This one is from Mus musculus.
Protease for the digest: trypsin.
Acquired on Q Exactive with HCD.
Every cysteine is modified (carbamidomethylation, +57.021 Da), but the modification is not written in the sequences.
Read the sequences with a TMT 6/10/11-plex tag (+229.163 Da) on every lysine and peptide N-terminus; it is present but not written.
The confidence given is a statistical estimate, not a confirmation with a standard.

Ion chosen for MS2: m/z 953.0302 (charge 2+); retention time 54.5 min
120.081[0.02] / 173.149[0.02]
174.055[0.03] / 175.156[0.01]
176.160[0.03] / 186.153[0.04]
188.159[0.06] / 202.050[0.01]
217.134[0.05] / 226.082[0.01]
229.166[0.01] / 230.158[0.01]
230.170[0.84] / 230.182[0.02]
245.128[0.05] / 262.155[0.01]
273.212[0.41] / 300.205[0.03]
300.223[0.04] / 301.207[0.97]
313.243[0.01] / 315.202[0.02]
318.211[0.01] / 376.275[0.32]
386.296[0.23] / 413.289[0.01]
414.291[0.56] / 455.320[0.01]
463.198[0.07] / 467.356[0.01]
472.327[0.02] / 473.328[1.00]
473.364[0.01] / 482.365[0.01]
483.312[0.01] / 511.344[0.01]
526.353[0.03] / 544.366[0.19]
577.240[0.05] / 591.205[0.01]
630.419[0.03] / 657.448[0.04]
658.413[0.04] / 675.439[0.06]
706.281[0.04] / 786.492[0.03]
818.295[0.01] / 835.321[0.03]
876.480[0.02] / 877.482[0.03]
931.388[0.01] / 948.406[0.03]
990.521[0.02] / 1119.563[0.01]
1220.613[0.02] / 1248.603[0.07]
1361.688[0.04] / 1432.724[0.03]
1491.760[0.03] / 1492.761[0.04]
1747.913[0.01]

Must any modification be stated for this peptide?
Yes. On the peptide: dioxidation on W5.

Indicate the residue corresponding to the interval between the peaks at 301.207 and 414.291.
The observed gap, 113.084, agrees with the residue mass of leucine or isoleucine (L/I), 113.084.

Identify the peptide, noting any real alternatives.
ALPFW(diox)NEEIAPK
Estimated confidence: probable, 90%

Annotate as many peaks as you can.
y(1) (376.28), y(2) (473.33), y(3) (544.37), y(4) (657.45), y(5) (786.49), y(10) (1491.76), b(1) (301.21), b(2) (414.29), b(3) (511.34), b(4) (658.41), b(5) (876.48), b(6) (990.52), b(7) (1119.56), b(8) (1248.60), b(9) (1361.69), b(10) (1432.72), y(2)-H2O (455.32), y(3)-H2O (526.35), a(1) (273.21), a(2) (386.30), a(4) (630.42), a(8) (1220.61), PF-CO internal (217.13), PF internal (245.13), PFW(diox) internal (463.20), PFW(diox)N internal (577.24), W(diox)NEE internal (591.21), PFW(diox)NE internal (706.28), PFW(diox)NEE internal (835.32), imm. F (120.08), tag ion (230.17), y(10) iso1 (1492.76)

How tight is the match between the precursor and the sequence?
The error is +0.5 ppm, given a calculated m/z of 953.0297.

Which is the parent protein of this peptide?
Phosphoglycerate mutase 2 (Pgam2, O70250), residues 163 to 174.

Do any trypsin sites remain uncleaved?
Zero missed sites.

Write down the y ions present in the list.
y1, y2, y3, y4, y5 and y10.